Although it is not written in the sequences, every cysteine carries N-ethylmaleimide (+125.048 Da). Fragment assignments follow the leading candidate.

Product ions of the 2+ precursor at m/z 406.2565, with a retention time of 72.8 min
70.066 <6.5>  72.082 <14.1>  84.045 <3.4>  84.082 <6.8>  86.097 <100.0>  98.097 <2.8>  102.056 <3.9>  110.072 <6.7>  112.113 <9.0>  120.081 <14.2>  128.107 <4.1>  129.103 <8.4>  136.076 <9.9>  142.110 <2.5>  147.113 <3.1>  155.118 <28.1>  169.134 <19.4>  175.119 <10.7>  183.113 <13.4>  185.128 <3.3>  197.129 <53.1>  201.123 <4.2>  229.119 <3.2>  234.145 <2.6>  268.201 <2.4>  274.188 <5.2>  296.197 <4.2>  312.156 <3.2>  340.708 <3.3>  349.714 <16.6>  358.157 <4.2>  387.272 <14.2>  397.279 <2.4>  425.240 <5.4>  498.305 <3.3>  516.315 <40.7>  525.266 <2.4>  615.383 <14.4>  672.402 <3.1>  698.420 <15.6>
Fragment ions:
m/z 72.08: imm(V)
m/z 84.05: imm(E-H2O)
m/z 86.10: imm(L/I)
m/z 102.06: imm(E)
m/z 112.11: a1+
m/z 169.13: a2+
m/z 175.12: y1+
m/z 197.13: b2+
m/z 201.12: int VE-CO
m/z 229.12: int VE
m/z 268.20: a3+
m/z 274.19: y2+
m/z 296.20: b3+
m/z 387.27: y3+
m/z 425.24: b4+
m/z 498.31: y4-H2O+
m/z 516.32: y4+
m/z 615.38: y5+
m/z 672.40: y6+
Best candidate: [+26.0157]-LGVEIVR
Posterior probability: 0.80

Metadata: The sample under study is from Drosophila melanogaster. The sample: strain: S2R+; material: cells; silac mix: Hakai knockdown (heavy) vs lacZ control knockdown (light), forward. The protease here was trypsin. Setup: Q Exactive Plus, HCD.